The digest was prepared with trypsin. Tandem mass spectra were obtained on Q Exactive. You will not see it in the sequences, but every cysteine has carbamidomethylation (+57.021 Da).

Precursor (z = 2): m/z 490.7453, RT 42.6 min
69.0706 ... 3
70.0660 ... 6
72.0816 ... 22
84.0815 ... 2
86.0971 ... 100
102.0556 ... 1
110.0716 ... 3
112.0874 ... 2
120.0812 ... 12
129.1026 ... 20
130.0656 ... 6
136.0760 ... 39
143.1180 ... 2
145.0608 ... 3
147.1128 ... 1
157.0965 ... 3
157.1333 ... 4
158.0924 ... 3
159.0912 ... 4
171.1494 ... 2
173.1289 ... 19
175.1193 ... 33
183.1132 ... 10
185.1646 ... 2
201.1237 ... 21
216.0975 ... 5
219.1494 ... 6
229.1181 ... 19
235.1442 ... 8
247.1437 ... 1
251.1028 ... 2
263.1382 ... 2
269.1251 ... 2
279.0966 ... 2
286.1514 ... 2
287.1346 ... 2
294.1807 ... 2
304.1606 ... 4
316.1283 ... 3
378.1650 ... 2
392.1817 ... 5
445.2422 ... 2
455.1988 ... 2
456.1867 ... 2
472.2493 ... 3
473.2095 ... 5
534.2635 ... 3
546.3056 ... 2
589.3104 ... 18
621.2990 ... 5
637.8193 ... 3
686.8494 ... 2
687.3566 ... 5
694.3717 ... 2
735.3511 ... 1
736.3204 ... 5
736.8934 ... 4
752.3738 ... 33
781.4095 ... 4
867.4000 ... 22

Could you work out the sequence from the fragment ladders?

From precursor m/z 490.7453 and charge 2+, the neutral mass comes to 979.476 Da.

y series, read from the C-terminus, beginning at water plus a proton (19.018):
y1 175.1193: +156.1015 = R
y2 304.1606: +129.0413 = E
y4 589.3104: +285.1498 = possibly E + R, or V + W (order not shown)
y5 752.3738: +163.0634 = Y
y6 867.4000: +115.0262 = D
What remains between the final y ion and the whole peptide (MH+)? 113.08 = L/I

b series, reading in from the N-terminus, initial value a proton (1.007):
b2 229.1181: +228.1108 = possibly D + L/I, or E + V, or M + P (order not shown)
b3 392.1817: +163.0636 = Y

What the steps support is LDY(285.1498 Da)ER; they leave the rest open. L is written for L/I.

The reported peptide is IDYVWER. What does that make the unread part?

VW weighs 285.148, for the gap of 285.1498.
The whole peptide comes to 979.476 Da, against 979.476 measured.

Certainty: firm, 99%
Marked peaks: immonium L/I 86.0971; immonium Y 136.0760; y(5) 752.3738; y(1) 175.1193; y(6) 867.4000; immonium V 72.0816; a(2) 201.1237; b(2) 229.1181; y(4) 589.3104; int YV-CO 235.1442; y(3)-NH3 473.2095; b(3) 392.1817; immonium W 159.0912; y(2) 304.1606; int WE 316.1283; y(1)-NH3 158.0924; int YV 263.1382; y(2)-NH3 287.1346; int DY 279.0966; immonium R-NH3 112.0874; y(2)-H2O 286.1514; int DYV 378.1650; int DY-CO 251.1028; y(5)-NH3 735.3511; immonium E 102.0556